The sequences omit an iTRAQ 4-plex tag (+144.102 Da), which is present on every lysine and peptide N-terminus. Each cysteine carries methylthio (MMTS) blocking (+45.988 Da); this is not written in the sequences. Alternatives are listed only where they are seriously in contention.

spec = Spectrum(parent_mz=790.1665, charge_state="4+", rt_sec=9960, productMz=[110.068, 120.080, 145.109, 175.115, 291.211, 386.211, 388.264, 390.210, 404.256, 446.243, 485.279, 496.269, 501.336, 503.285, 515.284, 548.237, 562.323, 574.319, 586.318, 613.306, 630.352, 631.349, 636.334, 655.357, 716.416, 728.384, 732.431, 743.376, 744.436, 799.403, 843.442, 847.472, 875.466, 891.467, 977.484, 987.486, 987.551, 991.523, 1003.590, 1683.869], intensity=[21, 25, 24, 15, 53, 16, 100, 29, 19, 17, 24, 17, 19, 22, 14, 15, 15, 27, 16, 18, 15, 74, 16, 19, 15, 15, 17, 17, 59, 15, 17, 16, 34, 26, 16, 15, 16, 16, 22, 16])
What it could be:
1) ASSIAGLM(ox)ITTEAM(ox)VTELPKKDDK (90%)
Formula: C125[13C]12H237N31[15N]4O44S2
Precursor mass error: -23.4 ppm
Explained intensity: 35%
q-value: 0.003
Protein: Chaperonin GroEL (groEL, B5EN19)
Taxon: Acidithiobacillus ferrooxidans
Observed mass: 3156.637 Da
Peak annotations: 145.109 cleaved tag; 291.211 y1; 390.210 b3; 485.279 b4-H2O; 503.285 b4; 574.319 b5; 631.349 b6; 744.436 b7; 891.467 b8

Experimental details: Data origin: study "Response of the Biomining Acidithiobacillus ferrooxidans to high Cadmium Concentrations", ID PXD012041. Source organism: Acidithiobacillus ferrooxidans ATCC 53993. The sample: strain: ATCC 53993; material: cells; itraq mix: control (114), adapted to 100 mM CdSO4 (115), 60 min shock in 75 mM CdSO4 (116). The peptides come from proteins digested with trypsin. Recorded on TripleTOF 5600.